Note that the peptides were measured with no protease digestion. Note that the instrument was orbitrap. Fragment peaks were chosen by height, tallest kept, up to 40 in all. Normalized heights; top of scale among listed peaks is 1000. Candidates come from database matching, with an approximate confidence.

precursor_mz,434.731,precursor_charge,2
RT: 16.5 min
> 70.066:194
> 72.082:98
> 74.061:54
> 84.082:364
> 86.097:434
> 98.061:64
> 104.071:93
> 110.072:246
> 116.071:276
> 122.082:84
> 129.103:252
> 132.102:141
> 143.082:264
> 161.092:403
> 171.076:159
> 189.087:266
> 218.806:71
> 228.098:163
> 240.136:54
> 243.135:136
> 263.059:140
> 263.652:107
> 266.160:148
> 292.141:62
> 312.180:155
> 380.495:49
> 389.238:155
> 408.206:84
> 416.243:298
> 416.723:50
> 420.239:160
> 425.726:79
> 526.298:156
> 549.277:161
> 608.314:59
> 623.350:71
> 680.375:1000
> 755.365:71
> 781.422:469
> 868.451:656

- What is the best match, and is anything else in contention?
  1. STGPHKEL - 99%

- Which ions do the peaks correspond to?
  immonium P (70.066), immonium T (74.061), immonium K-NH3 (84.082), immonium L/I (86.097), immonium H (110.072), y1+ (132.102), a2+ (161.092), b2-H2O+ (171.076), b2+ (189.087), b3-H2O+ (228.098), y2-H2O+ (243.135), y4++ (263.652), internal-HK (266.160), internal-GPH (292.141), y5++ (312.180), y3+ (389.238), precursor-H2O++ (425.726), y4+ (526.298), b6+ (608.314), y5+ (623.350), y6+ (680.375), y7+ (781.422), precursor+ (868.451)

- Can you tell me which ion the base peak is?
  You are looking at y6+ at m/z 680.375, which corresponds to the last 6 residues (GPHKEL), charge 1+.

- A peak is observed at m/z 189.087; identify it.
  m/z 189.087 is due to b2+, that is, the first 2 residues (ST), charge 1+.